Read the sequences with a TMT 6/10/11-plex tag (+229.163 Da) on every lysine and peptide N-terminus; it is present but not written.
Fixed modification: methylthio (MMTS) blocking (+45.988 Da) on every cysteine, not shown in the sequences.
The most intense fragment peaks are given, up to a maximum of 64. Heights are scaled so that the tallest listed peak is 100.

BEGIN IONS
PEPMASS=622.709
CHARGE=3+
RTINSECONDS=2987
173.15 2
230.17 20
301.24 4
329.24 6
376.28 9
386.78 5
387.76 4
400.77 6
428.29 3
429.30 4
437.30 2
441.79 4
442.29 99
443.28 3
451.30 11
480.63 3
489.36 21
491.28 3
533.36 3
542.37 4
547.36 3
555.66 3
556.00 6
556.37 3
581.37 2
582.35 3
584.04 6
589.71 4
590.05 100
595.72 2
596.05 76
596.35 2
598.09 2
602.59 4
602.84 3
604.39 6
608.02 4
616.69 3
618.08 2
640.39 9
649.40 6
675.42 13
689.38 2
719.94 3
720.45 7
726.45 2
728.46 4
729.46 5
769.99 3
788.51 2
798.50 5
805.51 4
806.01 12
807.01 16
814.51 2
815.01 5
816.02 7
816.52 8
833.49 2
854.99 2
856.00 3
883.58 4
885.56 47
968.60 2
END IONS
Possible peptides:
1. VNKT(+79.97)PIADLK | 0.99
Molecular formula: C73[13C]12H148N16[15N]3O24P
Calculated mass: 1865.0996 Da
Backbone bonds with an ion: 9 of 9
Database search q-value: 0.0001
Source protein: Titin (Ttn, A2ASS6)
Protein positions: 19541-19550
Taxon: Mus musculus
Observed mass: 1865.105 Da
Order not shown by the fragments: none
Peak annotations: 230.17 -> intact tag, 301.24 -> a1, 329.24 -> b1, 376.28 -> y1, 400.77 -> b3++, 442.29 -> b4-H3PO4++, 443.28 -> b2, 489.36 -> y2, 491.28 -> b4++, 547.36 -> b6-H3PO4++, 590.05 -> precursor-H3PO4+++, 596.35 -> b6++, 604.39 -> y3, 640.39 -> b8-H3PO4++, 675.42 -> y4, 689.38 -> b8++, 720.45 -> y9-H3PO4++, 788.51 -> y5, 883.58 -> b4-H3PO4, 885.56 -> y6, 968.60 -> y7-H3PO4

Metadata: Species of origin: Mus musculus. Sample conditions: strain: C57BL/6J; material: quadriceps muscle; extract: TiO2 phosphopeptide enrichment (acetyl-lysine flow-through); sex: male; mixed groups: young, aged, aged + Corylin, pooled reference. Proteins were subjected to digestion with trypsin. The experiment used Orbitrap Fusion Lumos as its mass spectrometer.